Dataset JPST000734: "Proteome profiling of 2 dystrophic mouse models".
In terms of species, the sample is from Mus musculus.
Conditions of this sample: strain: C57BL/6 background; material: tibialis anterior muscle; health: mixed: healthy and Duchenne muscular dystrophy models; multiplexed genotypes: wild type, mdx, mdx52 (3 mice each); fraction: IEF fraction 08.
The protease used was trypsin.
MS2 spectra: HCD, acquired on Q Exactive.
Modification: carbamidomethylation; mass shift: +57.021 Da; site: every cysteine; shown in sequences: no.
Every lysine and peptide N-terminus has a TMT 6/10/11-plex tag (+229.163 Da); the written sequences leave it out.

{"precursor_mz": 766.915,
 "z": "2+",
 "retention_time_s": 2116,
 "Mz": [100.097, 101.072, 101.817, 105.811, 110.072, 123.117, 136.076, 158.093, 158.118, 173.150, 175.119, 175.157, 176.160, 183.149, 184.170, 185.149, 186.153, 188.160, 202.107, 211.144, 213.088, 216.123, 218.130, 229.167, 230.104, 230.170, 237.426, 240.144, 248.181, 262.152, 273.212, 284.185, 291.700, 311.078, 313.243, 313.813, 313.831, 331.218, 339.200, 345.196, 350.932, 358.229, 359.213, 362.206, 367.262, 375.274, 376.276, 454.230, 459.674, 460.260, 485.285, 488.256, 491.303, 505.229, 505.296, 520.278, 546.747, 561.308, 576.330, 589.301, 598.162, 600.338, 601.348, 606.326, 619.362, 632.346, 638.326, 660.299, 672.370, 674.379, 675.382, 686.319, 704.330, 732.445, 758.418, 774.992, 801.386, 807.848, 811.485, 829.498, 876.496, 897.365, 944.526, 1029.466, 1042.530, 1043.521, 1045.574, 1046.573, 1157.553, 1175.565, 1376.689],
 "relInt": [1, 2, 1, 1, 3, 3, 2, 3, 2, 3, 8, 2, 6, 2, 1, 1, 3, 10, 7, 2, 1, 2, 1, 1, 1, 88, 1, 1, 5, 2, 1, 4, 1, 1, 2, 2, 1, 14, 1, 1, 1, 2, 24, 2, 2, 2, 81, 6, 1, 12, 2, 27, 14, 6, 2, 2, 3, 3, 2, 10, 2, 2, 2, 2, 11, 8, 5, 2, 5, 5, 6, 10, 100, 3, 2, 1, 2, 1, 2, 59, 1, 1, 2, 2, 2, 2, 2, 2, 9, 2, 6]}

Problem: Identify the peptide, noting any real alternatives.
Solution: EETDPLQDK
P(correct): 99%

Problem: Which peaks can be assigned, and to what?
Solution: 376.276 [y1], 491.303 [y2], 619.362 [y3], 732.445 [y4], 829.498 [y5], 944.526 [y6], 1045.574 [y7], 359.213 [b1], 488.256 [b2], 589.301 [b3], 704.330 [b4], 801.386 [b5], 1042.530 [b7], 1157.553 [b8], 601.348 [y3-H2O], 811.485 [y5-H2O], 686.319 [b4-H2O], 331.218 [a1], 460.260 [a2], 561.308 [a3], 183.149 [int PL-CO], 211.144 [int PL], 213.088 [int DP], 339.200 [int PLQ], 454.230 [int DPLQ], 101.072 [immonium Q], 230.170 [tag ion]

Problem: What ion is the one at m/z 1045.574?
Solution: What appears at m/z 1045.574 is y7, namely the last 7 residues (TDPLQDK), charge 1+.

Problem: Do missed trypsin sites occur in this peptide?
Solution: No, none.